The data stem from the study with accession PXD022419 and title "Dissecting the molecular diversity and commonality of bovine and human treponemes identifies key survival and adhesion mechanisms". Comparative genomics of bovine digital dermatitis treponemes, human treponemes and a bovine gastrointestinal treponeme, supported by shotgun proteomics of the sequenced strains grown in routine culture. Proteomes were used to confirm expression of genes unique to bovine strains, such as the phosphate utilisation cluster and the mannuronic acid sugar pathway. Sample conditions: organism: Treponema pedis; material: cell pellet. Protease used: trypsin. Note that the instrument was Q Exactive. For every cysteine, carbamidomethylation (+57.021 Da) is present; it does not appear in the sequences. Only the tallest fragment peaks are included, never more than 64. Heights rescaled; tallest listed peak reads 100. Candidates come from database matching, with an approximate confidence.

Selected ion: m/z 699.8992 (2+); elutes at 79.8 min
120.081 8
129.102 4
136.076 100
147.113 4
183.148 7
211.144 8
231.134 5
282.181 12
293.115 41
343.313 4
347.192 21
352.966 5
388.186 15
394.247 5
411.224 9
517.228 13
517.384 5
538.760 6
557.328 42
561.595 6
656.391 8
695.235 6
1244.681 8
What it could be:
1) [Gln->pyro-Glu]-QIYELIVPIAEK (99%)
Mods: cyclisation to pyroglutamate on the N-terminus
Formula: C67H107N13O19
Matched intensity: 83%
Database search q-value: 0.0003
Observed mass: 1397.784 Da
What each peak is:
147.113  y1
347.192  y3
557.328  y5
656.391  y6
388.186  b3
517.228  b4
129.102  y1-H2O
183.148  int(PI-CO)
211.144  int(PI)
282.181  int(PIA)
293.115  int(YE)
411.224  int(PIAE)
136.076  immonium Y